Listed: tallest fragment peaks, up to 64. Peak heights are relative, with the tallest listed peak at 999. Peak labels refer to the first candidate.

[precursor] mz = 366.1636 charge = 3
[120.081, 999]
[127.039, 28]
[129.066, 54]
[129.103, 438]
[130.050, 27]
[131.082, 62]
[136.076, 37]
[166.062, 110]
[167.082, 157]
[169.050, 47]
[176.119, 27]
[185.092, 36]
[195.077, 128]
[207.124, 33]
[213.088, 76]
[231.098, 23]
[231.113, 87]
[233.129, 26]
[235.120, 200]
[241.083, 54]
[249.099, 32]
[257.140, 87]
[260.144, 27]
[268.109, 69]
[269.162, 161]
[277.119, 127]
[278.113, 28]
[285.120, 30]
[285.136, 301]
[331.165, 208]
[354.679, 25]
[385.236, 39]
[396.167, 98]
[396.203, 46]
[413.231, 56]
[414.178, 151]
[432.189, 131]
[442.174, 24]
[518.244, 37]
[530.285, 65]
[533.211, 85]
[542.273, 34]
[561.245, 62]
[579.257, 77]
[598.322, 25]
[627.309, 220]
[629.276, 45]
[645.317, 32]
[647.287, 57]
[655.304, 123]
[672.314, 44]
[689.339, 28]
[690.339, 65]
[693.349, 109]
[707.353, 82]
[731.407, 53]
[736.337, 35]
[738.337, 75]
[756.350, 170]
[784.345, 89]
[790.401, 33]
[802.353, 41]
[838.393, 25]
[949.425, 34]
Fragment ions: [(120.081, "imm F"), (231.098, "a2"), (241.083, "b2-H2O"), (277.119, "y2-H2O"), (413.231, "int. KFH"), (414.178, "y3-H2O"), (432.189, "y3"), (542.273, "int. KFHE"), (561.245, "y4-H2O"), (579.257, "y4"), (647.287, "b5-H2O"), (689.339, "y5-H2O"), (707.353, "y5"), (784.345, "b6-H2O"), (802.353, "b6"), (838.393, "y6"), (949.425, "y7-H2O")]
Candidates, best first:
  EEMKFHEF (firm, 99%)
Theoretical neutral mass: 1095.4695 Da | Matched intensity: 34% | Cleavages seen: 5 of 7 | Source protein: Hypoxia-inducible factor 1-alpha inhibitor (HIF1AN, Q9NWT6) | Residues: 121-128 | Species: Homo sapiens | Measured neutral mass: 1095.469 Da

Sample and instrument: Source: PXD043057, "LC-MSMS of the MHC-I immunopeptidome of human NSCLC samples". The sample under study is from Homo sapiens. Sample conditions: material: lung tumor tissue; clinical group: non-small cell lung carcinoma; extract: MHC class I immunoprecipitation (W6/32), eluted peptides. Enzyme: none (no digestion step). The mass spectrometer used for acquisition was orbitrap.